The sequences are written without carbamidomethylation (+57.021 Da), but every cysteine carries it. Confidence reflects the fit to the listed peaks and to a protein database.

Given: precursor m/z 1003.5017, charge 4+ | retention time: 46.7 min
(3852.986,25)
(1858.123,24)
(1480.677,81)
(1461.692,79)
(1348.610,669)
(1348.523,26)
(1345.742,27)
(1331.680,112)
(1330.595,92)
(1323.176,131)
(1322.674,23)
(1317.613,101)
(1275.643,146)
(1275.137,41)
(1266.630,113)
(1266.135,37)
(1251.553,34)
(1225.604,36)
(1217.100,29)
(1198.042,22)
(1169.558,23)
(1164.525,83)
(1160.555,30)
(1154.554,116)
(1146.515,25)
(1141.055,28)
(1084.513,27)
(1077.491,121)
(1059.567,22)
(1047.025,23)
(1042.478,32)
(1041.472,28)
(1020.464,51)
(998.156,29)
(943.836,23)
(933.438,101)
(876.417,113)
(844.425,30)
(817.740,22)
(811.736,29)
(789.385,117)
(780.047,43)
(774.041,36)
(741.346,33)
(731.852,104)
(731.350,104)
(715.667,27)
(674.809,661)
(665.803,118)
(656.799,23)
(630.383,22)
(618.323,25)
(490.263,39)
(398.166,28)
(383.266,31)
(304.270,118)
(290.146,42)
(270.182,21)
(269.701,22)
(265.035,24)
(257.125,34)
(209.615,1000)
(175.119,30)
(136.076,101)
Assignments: 175.119 y1 +R, 290.146 y2 +D, 490.263 y4 +SI, 618.323 y5 +Q, 789.385 y7 +GN, 876.417 y8 +S, 933.438 y9 +G, 1020.464 y10 +S, 1077.491 y11 +G, 1164.525 y12 +S, 1251.553 y13 +S, 1348.610 y14 +P, 674.809 y14++, 1461.692 y15 +I, 731.350 y15++, 1084.513 b19++, 1141.055 b20++ +L, 1169.558 b21++ +G, 780.047 b21+++, 817.740 b22+++ +L, 1275.643 b23++ +V, 1146.515 y12-H2O, 1330.595 y14-H2O, 665.803 y14-H2O++, 1160.555 b21-H2O++, 1217.100 b22-H2O++, 1266.630 b23-H2O++, 1323.176 b24-H2O++, 270.182 int(GLV), 383.266 int(LGLV), 136.076 Imm-Y, 731.852 y15++ iso1
Proposed sequence: ETNKGNGQGEDRNLLYYSKLGLVIPSSGSGSGNQSIDR, 90%
Modifications: none
Chemical formula: C168H272N52O62
Precursor error: +1.2 ppm
Bonds covered: 17 of 37
Source protein: Zinc finger and BTB domain-containing protein 21 (ZBTB21, Q9ULJ3)

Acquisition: Organism(s): Homo sapiens. Conditions of this sample: strain: U2OS; material: cells; extract: SUMO-modified peptides enriched; method: Q Exactive HF, fractionated; fraction: fraction 5. The proteins were cleaved with trypsin. Fragmented using HCD.